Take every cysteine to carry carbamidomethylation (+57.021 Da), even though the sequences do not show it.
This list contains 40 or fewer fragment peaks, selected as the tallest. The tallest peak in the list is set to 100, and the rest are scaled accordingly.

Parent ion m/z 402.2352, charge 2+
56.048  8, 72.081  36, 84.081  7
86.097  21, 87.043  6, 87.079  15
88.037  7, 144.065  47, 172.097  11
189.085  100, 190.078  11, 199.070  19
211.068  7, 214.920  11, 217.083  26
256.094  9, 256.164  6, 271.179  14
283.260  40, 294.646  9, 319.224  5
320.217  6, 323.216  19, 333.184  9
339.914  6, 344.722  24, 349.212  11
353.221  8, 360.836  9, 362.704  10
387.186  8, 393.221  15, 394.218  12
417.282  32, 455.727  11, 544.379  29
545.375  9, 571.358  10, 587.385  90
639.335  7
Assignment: DTGIVKK(carb) - favoured; or DTGIVK(carb)K - outside chance
The site of the modification is ambiguous.
Measured neutral mass: 802.456 Da
Assigned peaks (first sequence): 417.28 [y3]; 587.39 [y5]; 344.72 [y6²⁺]; 217.08 [b2]; 387.19 [b4]; 199.07 [b2-H2O]; 256.09 [b3-H2O]; 189.09 [a2]; 72.08 [immonium V]; 84.08 [immonium K-NH3]; 86.10 [immonium L/I]

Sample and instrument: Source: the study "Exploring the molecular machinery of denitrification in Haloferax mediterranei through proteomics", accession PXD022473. Derived from Haloferax mediterranei ATCC 33500. The sample: strain: R-4 (ATCC 33500); material: membrane fraction (detergent micelles); genotype: wild type; treatment: anaerobic with 50 mM nitrate (denitrifying); time: 6 days anaerobic incubation; medium: 20% salt water with 0.5% yeast extract; extract: Triton X-100 solubilised membrane proteins; method: reversed-phase peptide LC, positive ESI QTOF, Auto MS/MS. The peptides come from proteins digested with trypsin. The technique used to fragment the peptides was CID.